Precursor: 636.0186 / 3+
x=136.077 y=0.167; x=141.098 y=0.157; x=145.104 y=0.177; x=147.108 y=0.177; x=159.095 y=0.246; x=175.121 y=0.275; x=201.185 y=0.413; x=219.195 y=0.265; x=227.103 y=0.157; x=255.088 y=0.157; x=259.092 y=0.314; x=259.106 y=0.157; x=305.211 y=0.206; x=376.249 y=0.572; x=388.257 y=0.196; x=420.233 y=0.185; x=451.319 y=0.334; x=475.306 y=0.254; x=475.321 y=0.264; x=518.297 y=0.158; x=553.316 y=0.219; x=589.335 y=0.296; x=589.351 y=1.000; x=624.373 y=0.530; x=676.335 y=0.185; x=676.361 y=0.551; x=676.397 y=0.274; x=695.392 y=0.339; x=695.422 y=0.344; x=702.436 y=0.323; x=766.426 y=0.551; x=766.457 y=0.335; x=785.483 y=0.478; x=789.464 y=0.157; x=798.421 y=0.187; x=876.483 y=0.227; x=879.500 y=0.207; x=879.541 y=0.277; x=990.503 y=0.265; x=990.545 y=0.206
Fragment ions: y1 +R = 175.12 | y4 +ELT = 518.30 | y6 +GT = 676.36 | y7 +I = 789.46 | y8 +S = 876.48 | y9 +N = 990.50 | b1 +[iTRAQ8plex]-A = 376.25 | b2 +V = 475.32 | b3 +N = 589.35 | b4 +I = 702.44 | b5-H2O = 785.48 | intact tag = 305.21
Match: [iTRAQ8plex]-AVNITINSIGTELTR, 99%
PTMs: an iTRAQ 8-plex tag on the N-terminus
Monoisotopic mass: 1905.0838 Da
Share of listed intensity explained: 38%
Cleavages seen: 10 of 14
Measured neutral mass: 1905.034 Da
Order not shown by the fragments: T5-I6, G10-T11, E12-T14

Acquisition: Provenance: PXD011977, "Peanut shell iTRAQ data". The sample derives from Arachis hypogaea. Protease used: trypsin. Instrument of acquisition: TripleTOF 5600.